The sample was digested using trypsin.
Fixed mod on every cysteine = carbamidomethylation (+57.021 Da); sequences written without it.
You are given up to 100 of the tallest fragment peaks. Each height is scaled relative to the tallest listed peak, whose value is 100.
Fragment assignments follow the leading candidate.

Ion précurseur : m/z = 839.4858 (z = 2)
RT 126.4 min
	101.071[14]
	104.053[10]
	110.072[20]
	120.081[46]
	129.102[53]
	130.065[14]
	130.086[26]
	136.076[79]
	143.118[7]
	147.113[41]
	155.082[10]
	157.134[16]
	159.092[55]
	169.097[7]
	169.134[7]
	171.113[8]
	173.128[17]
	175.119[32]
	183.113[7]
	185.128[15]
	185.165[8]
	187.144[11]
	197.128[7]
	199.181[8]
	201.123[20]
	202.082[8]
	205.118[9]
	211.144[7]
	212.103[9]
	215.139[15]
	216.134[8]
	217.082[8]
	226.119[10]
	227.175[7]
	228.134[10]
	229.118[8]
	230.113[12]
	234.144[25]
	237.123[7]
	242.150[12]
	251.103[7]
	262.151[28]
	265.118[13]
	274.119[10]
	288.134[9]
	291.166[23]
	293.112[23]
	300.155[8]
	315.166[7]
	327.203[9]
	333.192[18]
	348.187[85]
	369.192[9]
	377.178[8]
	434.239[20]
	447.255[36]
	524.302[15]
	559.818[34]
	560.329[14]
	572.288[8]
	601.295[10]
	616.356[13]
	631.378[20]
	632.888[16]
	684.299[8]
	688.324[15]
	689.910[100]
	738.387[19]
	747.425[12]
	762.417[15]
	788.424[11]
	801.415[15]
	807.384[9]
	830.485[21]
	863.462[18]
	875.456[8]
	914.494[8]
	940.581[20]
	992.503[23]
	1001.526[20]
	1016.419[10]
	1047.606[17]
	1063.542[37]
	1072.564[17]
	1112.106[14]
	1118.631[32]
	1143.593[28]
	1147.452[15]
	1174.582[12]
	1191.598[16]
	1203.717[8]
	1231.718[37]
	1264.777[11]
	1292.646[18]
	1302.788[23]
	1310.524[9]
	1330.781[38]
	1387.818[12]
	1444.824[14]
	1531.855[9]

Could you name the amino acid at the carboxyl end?
Lysine, i.e. K.

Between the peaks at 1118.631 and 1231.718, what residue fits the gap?
That is a gap of 113.087, so it matches leucine or isoleucine (L/I) (residue mass 113.084).

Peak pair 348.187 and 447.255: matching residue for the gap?
The difference is 99.068, which corresponds to valine (V), residue mass 99.068.

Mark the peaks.
147.113 -> y(1) +K, 234.144 -> y(2) +S, 291.166 -> y(3) +G, 348.187 -> y(4) +G, 447.255 -> y(5) +V, 631.378 -> y(7) +AL, 940.581 -> y(10) +PLV, 1264.777 -> y(13) +PAR, 632.888 -> y(13)^2, 689.910 -> y(14)^2 +N, 747.425 -> y(15)^2 +D, 185.128 -> b(2) +AL, 300.155 -> b(3) +D, 738.387 -> b(7), 524.302 -> b(10)^2 +PLV, 1118.631 -> b(11) +A, 559.818 -> b(11)^2, 1231.718 -> b(12) +L, 616.356 -> b(12)^2, 1330.781 -> b(13) +V, 1444.824 -> b(15) +GG, 1531.855 -> b(16) +S, 129.102 -> y(1)-18, 130.086 -> y(1)-17, 216.134 -> y(2)-18, 157.134 -> a(2), 1203.717 -> a(12), 1302.788 -> a(13), 830.485 -> prec-18^2, 202.082 -> internal GGS, 327.203 -> internal LVGG

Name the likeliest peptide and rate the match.
  ALDNPARPLVALVGGSK	very high, 99%
Further peaks fit a co-eluting peptide: LSWTQAETGSAITWK, 2+, precursor 839.92. Ions: 201.123 -> b(2), 333.192 -> y(2), 434.239 -> y(3), 762.417 -> y(7), 863.462 -> y(8), 992.503 -> y(9), 1063.542 -> y(10), 1191.598 -> y(11), 1292.646 -> y(12)